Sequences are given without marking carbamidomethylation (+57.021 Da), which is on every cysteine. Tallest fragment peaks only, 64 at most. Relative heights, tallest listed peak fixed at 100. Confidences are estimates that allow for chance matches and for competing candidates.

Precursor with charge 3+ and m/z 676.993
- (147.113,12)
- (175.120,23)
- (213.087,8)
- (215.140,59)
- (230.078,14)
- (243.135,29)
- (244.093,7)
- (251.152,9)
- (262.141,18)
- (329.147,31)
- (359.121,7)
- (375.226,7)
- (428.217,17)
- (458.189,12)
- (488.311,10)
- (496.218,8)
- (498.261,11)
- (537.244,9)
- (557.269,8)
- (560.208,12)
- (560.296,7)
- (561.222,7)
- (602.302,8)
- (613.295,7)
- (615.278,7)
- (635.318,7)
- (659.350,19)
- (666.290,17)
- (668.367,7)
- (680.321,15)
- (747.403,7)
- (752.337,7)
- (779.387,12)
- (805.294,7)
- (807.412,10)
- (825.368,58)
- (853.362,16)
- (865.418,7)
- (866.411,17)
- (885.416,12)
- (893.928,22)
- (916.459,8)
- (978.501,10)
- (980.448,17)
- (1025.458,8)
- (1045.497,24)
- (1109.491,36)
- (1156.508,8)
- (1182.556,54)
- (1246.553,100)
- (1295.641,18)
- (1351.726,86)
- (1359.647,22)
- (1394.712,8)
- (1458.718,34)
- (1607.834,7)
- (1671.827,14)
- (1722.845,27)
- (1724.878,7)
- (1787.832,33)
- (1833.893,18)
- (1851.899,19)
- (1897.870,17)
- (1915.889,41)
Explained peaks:
y(1) 175.120
a(2) 215.140
int. DN 230.078
b(2) 243.135
int. EN 244.093
int. IH 251.152
int. DNV 329.147
int. EDN 359.121
int. DNVV 428.217
int. EDNV 458.189
y(4) 537.244
y(5) 666.290
y(11) 2+ 680.321
y(13) 2+ 779.387
y(7) 866.411
y(15)-NH3 2+ 885.416
y(15) 2+ 893.928
y(8) 980.448
y(9)-CH4SO 1045.497
y(9) 1109.491
y(10)-CH4SO 1182.556
y(10) 1246.553
y(11)-CH4SO 1295.641
y(11) 1359.647
y(12)-CH4SO 1394.712
y(12) 1458.718
y(14) 1671.827
y(15)-CH4SO 1722.845
y(16)-CH4SO 1851.899
y(16)-H2O 1897.870
y(16) 1915.889
Best candidate: IEDNVVIHENSIENM(+15.99)TR (99%)
Mods: oxidation on M15
Molecular formula: C83H137N25O32S
Theoretical neutral mass: 2027.9582 Da
Matched intensity: 62%
Bonds covered: 13 of 16
Protein: Xaa-Pro dipeptidase (pepQ, A0A7H8UKN2)
Residues: 422-438
Protein's organism: Enterobacter cloacae
Residues the ladder does not order: S11-I12, N14-T16

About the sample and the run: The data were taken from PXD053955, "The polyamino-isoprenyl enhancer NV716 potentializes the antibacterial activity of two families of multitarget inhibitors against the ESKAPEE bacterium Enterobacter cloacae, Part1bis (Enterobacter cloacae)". Source organism: Enterobacter cloacae. The study tests whether the membrane-permeabilizing enhancer NV716 lets oxadiazolone (OX) and cyclipostin/cyclophostin (CyC) inhibitors act on Enterobacter cloacae. It identifies their protein targets by click-chemistry activity-based protein profiling. Cultures were treated with alkyne probes iBPyneOX or CyC32yne plus NV716, or DMSO plus NV716 as the control. Biotin-clicked proteins were enriched on streptavidin and compared by label-free quantification. Recorded for this sample: strain: ATCC 23355; material: cell lysate; extract: streptavidin enrichment of click-labelled proteins. Protein digestion was performed with trypsin. The instrument in this experiment was Q Exactive Plus. Where isotope peaks gave a fragment's charge, it was converted to its singly charged m/z.